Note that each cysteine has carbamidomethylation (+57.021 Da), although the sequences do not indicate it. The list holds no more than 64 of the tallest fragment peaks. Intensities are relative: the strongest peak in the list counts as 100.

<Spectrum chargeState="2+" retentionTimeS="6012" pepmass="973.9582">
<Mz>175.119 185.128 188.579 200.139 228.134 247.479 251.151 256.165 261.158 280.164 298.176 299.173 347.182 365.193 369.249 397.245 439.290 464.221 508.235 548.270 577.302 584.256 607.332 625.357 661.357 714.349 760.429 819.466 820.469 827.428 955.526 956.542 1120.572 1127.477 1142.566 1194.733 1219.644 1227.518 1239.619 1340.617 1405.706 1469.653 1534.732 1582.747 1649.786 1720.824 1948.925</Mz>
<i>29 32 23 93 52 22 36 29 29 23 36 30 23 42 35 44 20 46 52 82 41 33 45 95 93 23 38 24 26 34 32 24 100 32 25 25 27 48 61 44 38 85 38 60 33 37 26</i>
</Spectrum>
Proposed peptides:
  NLHLELTETCLDMMAR, probability 0.90
Calculated monoisotopic mass: 1945.9060 Da
Error: -2.1 ppm
Matched intensity: 29%
Cleavages seen: 7 of 15
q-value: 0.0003
Protein match: Tuberin (TSC2, P49815)
Protein positions: 1017-1032
Taxon: Homo sapiens
Neutral mass: 1945.902 Da
Peak labels:
175.119: y1
200.139: a2
228.134: b2
347.182: b3-H2O
365.193: b3
508.235: y4
607.332: b5
1227.518: y10
1340.617: y11
1469.653: y12
1582.747: y13
Apparently also in the isolation window: NLADEDAVSCLVLGTENK, 2+, precursor 974.47. Ions: y2 261.158, b3 299.173, y5 548.270, y6 661.357, y10 1120.572, y11 1219.644, y13 1405.706

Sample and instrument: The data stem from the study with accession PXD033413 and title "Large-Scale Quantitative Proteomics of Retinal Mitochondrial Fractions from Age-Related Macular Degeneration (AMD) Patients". Sampled organism(s): Homo sapiens. Conditions of this sample: material: retinal pigment epithelium, organelle-enriched fraction; clinical group: early AMD (Minnesota Grading System stage 2). Digestion was done with trypsin. Instrument used: Orbitrap Fusion Lumos.